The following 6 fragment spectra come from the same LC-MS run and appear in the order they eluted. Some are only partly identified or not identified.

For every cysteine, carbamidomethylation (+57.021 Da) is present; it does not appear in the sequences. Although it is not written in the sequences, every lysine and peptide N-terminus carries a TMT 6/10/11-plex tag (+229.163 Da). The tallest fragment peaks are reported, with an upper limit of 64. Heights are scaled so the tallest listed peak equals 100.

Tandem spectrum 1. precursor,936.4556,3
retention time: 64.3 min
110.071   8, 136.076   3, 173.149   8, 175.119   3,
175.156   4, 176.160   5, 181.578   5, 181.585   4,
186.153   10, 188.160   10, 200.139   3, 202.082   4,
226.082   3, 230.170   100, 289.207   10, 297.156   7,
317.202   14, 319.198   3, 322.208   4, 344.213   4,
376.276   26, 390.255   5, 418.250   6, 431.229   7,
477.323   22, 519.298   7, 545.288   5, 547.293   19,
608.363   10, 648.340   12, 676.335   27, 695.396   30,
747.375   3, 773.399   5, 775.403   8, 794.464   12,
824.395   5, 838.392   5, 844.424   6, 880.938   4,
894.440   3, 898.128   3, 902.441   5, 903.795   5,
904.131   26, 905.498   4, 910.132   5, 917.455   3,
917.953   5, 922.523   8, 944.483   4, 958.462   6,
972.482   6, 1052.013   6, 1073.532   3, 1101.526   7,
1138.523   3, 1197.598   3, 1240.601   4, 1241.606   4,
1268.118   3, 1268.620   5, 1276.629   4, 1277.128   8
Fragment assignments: 202.082 = internal NS | 230.170 = cleaved tag | 289.207 = a1 | 317.202 = b1 | 376.276 = y1 | 390.255 = a2 | 418.250 = b2 | 477.323 = y2 | 519.298 = a3 | 547.293 = b3 | 608.363 = y3 | 648.340 = a4 | 676.335 = b4 | 695.396 = y4 | 775.403 = b5 | 794.464 = y5 | 844.424 = b6-H3PO4 | 894.440 = b14-H3PO4++ | 903.795 = prec-H3PO4+++ | 905.498 = y6-NH3 | 922.523 = y6 | 958.462 = b15-H3PO4++ | 972.482 = b7-H3PO4 | 1101.526 = b8-H3PO4
Best hit: STEEVS[Phospho]QERSENSIQVSMTK
Estimated confidence: 85%
Also possible: STEEVSQERS[Phospho]ENSIQVSMTK (prob. 10%); STEEVSQERSENS[Phospho]IQVSMTK (prob. 5%)
Too few site-determining ions to place the modification firmly.
Modified residues: phosphorylation on S6
Species: Plasmodium falciparum

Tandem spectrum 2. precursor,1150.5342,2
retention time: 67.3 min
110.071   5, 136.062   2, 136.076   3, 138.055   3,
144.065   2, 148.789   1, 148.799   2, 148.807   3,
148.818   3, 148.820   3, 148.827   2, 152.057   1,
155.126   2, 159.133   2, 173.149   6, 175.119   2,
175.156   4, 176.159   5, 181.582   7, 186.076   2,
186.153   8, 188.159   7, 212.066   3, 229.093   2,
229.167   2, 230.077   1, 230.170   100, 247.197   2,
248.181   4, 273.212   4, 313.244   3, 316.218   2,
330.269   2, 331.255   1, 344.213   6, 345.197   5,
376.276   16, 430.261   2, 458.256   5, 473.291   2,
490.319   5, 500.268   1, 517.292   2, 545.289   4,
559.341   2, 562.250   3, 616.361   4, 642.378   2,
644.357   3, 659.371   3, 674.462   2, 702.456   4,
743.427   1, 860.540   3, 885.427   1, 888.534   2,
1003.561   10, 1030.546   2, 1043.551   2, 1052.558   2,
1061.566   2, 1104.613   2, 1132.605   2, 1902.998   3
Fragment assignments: 230.170 = cleaved tag | 345.197 = b1 | 376.276 = y1 | 473.291 = y2-NH3 | 490.319 = y2 | 559.341 = y3-H3PO4 | 674.462 = a2 | 702.456 = b2 | 860.540 = a3 | 888.534 = b3 | 1003.561 = b4 | 1104.613 = a5 | 1132.605 = b5
Best hit: DKWDEQS[Phospho]NTS[Phospho]NK with an M+1 precursor
Estimated confidence: 50%
Also possible: DKWDEQSNT[Phospho]S[Phospho]NK with an M+1 precursor (prob. 25%); DKWDEQS[Phospho]NT[Phospho]SNK with an M+1 precursor (prob. 10%)
Too few site-determining ions to place the modification firmly.
Species: Plasmodium falciparum

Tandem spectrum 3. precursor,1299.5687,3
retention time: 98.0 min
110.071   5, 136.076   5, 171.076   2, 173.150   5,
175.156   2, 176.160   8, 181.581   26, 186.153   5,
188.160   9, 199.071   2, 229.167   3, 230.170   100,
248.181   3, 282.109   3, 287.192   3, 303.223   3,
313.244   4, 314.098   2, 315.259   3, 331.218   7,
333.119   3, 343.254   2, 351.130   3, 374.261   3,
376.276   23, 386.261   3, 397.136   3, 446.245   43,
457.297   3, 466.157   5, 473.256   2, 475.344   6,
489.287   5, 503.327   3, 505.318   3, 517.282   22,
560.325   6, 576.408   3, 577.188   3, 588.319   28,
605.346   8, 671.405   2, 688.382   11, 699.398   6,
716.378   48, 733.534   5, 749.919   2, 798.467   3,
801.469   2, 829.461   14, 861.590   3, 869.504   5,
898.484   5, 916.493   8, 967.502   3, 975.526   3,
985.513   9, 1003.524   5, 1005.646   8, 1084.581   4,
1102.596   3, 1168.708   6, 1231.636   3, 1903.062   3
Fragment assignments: 136.076 = imm Y | 230.170 = cleaved tag | 303.223 = a1 | 331.218 = b1 | 376.276 = y1 | 446.245 = b2 | 489.287 = a3 | 503.327 = y5++ | 517.282 = b3 | 560.325 = a4 | 588.319 = b4 | 688.382 = a5 | 716.378 = b5 | 733.534 = y2 | 749.919 = y9++ | 801.469 = a6 | 829.461 = b6 | 861.590 = y3 | 898.484 = b7-H2O | 916.493 = b7 | 975.526 = a8 | 985.513 = b8-H2O | 1003.524 = b8 | 1005.646 = y5 | 1084.581 = b9-H2O | 1102.596 = b9 | 1168.708 = y6 | 1231.636 = b10
Best hit: TDAAQISSVES[Phospho]TS[Phospho]EDMNY[Phospho]SNEYGSQKK
Estimated confidence: 20%
Also possible: TDAAQISSVES[Phospho]T[Phospho]S[Phospho]EDMNYSNEYGSQKK (prob. 15%); TDAAQISSVES[Phospho]T[Phospho]SEDMNY[Phospho]SNEYGSQKK (prob. 15%); TDAAQISSVEST[Phospho]S[Phospho]EDMNY[Phospho]SNEYGSQKK (prob. 10%)
Too few site-determining ions to place the modification firmly.

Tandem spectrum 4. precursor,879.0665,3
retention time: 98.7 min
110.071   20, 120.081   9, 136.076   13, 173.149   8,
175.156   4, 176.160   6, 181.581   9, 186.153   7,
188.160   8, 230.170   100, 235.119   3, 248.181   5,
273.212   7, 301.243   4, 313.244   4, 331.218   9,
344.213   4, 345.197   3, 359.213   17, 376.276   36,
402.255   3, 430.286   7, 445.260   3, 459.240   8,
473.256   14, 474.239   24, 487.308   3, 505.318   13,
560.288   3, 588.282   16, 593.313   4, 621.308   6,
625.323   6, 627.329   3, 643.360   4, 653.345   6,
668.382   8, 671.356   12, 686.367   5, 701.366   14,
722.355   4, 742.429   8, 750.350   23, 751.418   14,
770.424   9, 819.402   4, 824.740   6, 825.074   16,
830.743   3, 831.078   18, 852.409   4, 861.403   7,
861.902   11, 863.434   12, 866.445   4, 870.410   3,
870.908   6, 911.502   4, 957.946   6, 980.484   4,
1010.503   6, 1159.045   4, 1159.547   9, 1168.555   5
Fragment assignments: 120.081 = imm F | 136.076 = imm Y | 230.170 = cleaved tag | 331.218 = a1 | 359.213 = b1 | 376.276 = y1 | 474.239 = b2 | 487.308 = y2-H2O | 505.318 = y2 | 593.313 = a3 | 621.308 = b3 | 625.323 = b8-H3PO4++ | 668.382 = y3 | 722.355 = a4 | 750.350 = b4 | 751.418 = y4-CH4SO | 861.403 = b12-H3PO4++ | 861.902 = b12-H3PO4++ isotope | 863.434 = b5 | 866.445 = y5-CH4SO | 980.484 = y6-CH4SO | 1010.503 = b6
Best hit: EDFELFRT[Phospho]NENDM[Oxidation]YEK with an M+1 precursor
Estimated confidence: 95%
Modified residues: phosphorylation on T8 and oxidation on M13
Species: Plasmodium falciparum

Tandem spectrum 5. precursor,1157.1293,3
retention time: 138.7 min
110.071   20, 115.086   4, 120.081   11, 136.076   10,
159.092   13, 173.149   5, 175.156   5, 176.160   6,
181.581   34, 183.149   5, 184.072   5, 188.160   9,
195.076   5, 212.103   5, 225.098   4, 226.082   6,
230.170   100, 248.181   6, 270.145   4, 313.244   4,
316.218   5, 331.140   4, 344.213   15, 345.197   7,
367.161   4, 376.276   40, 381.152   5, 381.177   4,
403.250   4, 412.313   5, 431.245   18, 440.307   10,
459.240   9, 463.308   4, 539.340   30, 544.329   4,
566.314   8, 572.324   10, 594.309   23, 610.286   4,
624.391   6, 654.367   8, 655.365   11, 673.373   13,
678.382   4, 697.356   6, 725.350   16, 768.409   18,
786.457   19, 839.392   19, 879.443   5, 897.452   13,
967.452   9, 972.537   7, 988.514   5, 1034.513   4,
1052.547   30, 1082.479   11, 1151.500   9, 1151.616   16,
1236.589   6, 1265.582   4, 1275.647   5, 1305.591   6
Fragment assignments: 110.071 = imm H | 120.081 = imm F | 136.076 = imm Y | 225.098 = internal SH | 230.170 = cleaved tag | 316.218 = a1 | 344.213 = b1 | 376.276 = y1 | 381.152 = internal HEN | 403.250 = a2 | 431.245 = b2 | 539.340 = y2 | 566.314 = a3 | 594.309 = b3 | 654.367 = y3 | 697.356 = a4 | 725.350 = b4 | 768.409 = y4 | 839.392 = b5 | 879.443 = y5-H2O | 897.452 = y5 | 967.452 = b6 | 1034.513 = y6 | 1082.479 = b7 | 1151.500 = b8-H3PO4 | 1305.591 = y9-H3PO4
Best hit: NSYMNQDS[Phospho]LFS[Phospho]NYIDS[Phospho]SHENDYK
Estimated confidence: 30%
Also possible: NSYMNQDS[Phospho]LFSNY[Phospho]IDS[Phospho]SHENDYK (prob. 15%); NSYMNQDS[Phospho]LFS[Phospho]NYIDSS[Phospho]HENDYK (prob. 15%); NSYMNQDS[Phospho]LFSNY[Phospho]IDSS[Phospho]HENDYK (prob. 10%)
Too few site-determining ions to place the modification firmly.

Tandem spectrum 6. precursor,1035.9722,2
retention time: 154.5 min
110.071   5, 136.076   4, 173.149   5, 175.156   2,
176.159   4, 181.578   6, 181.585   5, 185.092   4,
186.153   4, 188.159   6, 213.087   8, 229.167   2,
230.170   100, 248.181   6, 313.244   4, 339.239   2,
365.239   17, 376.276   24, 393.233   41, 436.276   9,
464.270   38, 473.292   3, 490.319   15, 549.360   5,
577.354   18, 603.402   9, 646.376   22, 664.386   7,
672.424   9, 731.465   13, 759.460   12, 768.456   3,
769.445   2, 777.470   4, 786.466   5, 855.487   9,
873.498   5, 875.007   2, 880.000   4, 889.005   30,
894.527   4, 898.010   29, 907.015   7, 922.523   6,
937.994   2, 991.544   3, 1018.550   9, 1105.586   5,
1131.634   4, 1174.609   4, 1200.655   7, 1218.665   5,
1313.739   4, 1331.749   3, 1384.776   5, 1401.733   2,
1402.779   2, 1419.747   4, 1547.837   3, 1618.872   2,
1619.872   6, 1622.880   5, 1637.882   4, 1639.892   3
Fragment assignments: 136.076 = imm Y | 230.170 = cleaved tag | 365.239 = a1 | 376.276 = y1 | 393.233 = b1 | 436.276 = a2 | 464.270 = b2 | 473.292 = y2-NH3 | 490.319 = y2 | 549.360 = a3 | 577.354 = b3 | 603.402 = y3 | 646.376 = b4-H2O | 664.386 = b4 | 672.424 = y4-H3PO4 | 759.460 = b5-H2O | 777.470 = b5 | 786.466 = y5-H3PO4
Best hit: YALSLY[Phospho]S[Phospho]NS[Phospho]LNK
Estimated confidence: 55%
Also possible: YALS[Phospho]LYS[Phospho]NS[Phospho]LNK (prob. 25%); YALS[Phospho]LY[Phospho]SNS[Phospho]LNK (prob. 15%)
Too few site-determining ions to place the modification firmly.
Species: Plasmodium falciparum

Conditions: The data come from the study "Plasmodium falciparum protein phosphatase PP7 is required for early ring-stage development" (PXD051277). Biological source: Plasmodium falciparum 3D7. Sample details: strain: 3D7 DiCre PP7-HA:loxP; material: schizonts (saponin-lysed parasite pellet); medium: RPMI 1640 with Albumax II in human erythrocytes; extract: SMOAC phosphopeptide enrichment, basic reversed-phase fractionation; tmt channels: vehicle (DMSO) vs rapamycin-induced PP7 disruption, 5 each; fraction: fraction 4. The enzyme used for digestion was trypsin. Spectra from Orbitrap Eclipse, fragmentation method HCD.